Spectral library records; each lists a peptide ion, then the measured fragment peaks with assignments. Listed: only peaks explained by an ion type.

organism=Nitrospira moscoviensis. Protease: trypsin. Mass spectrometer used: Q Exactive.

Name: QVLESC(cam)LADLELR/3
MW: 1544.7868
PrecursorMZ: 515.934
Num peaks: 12
133.041 60 C(cam) immonium
158.091 33 y1-NH3
175.118 92 y1
200.138 44 a2
228.133 33 b2
271.171 30 y2-NH3
288.201 100 y2
417.244 70 y3
470.255 28 b4
530.327 89 y4
645.356 86 y5
716.392 87 y6
Chance of being right: 99%

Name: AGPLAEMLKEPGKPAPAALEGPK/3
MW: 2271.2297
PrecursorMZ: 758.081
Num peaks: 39
169.096 18 internal PA
183.148 33 internal PL-CO
186.123 20 internal GK
211.143 18 internal PL
226.117 38 b3
240.133 9 internal APA
242.185 7 internal LK
244.164 7 y2
261.089 9 internal EM
268.164 6 internal GPL
282.181 8 internal PLA
283.175 44 y3-H2O
301.186 29 y3
311.206 28 a4
332.126 13 internal AEM
339.201 13 b4
353.217 6 internal PAAL
382.244 11 a5
391.721 36 y8^2+
410.238 12 b5
412.219 8 y4-H2O
430.229 8 y4
445.210 6 internal LAEM
482.259 5 internal PAALE
502.267 13 internal EMLK
539.280 9 b6
543.314 7 y5
614.350 8 y6
616.852 8 y13^2+
617.354 8 y13^2+ isotope
745.419 8 y15^2+
782.435 66 y8
853.478 13 y9
932.008 9 y18^2+
932.512 13 y10-H2O
950.525 100 y10
967.525 12 y19^2+
1040.544 12 b10
1232.693 35 y13
Chance of being right: 99%

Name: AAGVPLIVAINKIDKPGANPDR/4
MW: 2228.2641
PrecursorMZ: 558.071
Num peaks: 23
175.118 56 y1
200.102 84 b3
226.118 20 internal PGA
254.149 11 internal GVP
271.175 61 a4
284.195 18 internal IVA
299.170 20 b4
324.228 34 internal PLI
356.227 11 internal INK
363.678 23 y7^2+
387.198 13 y3
494.331 14 internal PLIVA
574.327 14 y16^3+
629.298 15 y6
662.853 17 y12^2+
726.349 100 y7
754.909 41 y14^2+
804.440 47 y15^2+
854.446 34 y8
860.988 21 y16^2+
969.472 41 y9
1082.552 13 y10
1324.684 12 y12
Chance of being right: 99%